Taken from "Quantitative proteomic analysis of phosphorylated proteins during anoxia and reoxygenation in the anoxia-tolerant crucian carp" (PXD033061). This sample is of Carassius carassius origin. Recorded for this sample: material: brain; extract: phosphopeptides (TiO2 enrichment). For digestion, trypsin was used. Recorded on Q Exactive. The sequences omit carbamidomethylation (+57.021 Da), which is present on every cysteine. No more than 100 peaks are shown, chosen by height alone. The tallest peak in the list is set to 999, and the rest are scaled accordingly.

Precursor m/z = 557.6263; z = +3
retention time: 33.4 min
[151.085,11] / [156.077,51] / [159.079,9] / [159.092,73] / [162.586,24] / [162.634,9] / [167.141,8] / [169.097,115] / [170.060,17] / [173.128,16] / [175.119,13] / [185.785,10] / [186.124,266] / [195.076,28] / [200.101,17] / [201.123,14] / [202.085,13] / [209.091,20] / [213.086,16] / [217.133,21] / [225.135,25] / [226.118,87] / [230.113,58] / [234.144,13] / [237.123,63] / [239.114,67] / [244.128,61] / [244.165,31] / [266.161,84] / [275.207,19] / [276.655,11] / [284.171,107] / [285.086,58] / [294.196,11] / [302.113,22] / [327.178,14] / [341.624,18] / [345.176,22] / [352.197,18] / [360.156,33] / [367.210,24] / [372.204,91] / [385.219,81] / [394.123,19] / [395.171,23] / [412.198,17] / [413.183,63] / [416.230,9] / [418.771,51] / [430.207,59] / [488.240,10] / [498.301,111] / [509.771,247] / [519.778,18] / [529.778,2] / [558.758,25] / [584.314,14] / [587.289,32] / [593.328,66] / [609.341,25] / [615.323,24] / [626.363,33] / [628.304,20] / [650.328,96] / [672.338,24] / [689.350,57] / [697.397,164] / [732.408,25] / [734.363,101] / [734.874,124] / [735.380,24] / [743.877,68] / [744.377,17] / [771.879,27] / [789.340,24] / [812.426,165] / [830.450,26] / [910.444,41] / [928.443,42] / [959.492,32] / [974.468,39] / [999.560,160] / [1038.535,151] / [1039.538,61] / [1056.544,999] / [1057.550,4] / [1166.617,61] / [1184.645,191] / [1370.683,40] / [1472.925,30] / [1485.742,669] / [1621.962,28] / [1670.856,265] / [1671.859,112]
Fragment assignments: 284.171 (y_2); 385.219 (y_3); 498.301 (y_4); 626.363 (y_5); 697.397 (y_6); 812.426 (y_7); 959.492 (y_8); 1056.544 (y_9); 1184.645 (y_10); 650.328 (y_11^2); 1485.742 (y_12); 186.124 (b_2); 372.204 (b_3); 615.323 (b_5); 974.468 (b_8); 587.289 (b_10^2); 266.161 (y_2-H2O); 367.210 (y_3-H2O); 609.341 (y_5-NH3); 1038.535 (y_9-H2O); 519.778 (y_9-H2O^2); 1166.617 (y_10-H2O); 584.314 (y_10-NH3^2); 734.363 (y_12-H2O^2); 169.097 (b_2-NH3); 1370.683 (b_12-NH3); 1670.856 (parent); 200.101 (AQ internal); 239.114 (TH internal); 244.128 (DK internal); 302.113 (WD internal); 352.197 (LTH internal); 360.156 (PFD internal); 430.207 (KWD internal); 672.338 (PFDAQL internal); 159.092 (imm(W)); 1039.538 (y_9-H2O isotope); 1057.550 (y_9 isotope); 1671.859 (parent isotope)
Hits:
1. GKWDKPFDAQLTHK	very high
Modified residues: none | Molecular formula: C77H115N21O21 | Monoisotopic mass: 1669.8576 Da | Precursor mass error: -0.3 ppm | Bonds covered: 11 of 13 | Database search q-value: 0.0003 | Measured neutral mass: 1669.857 Da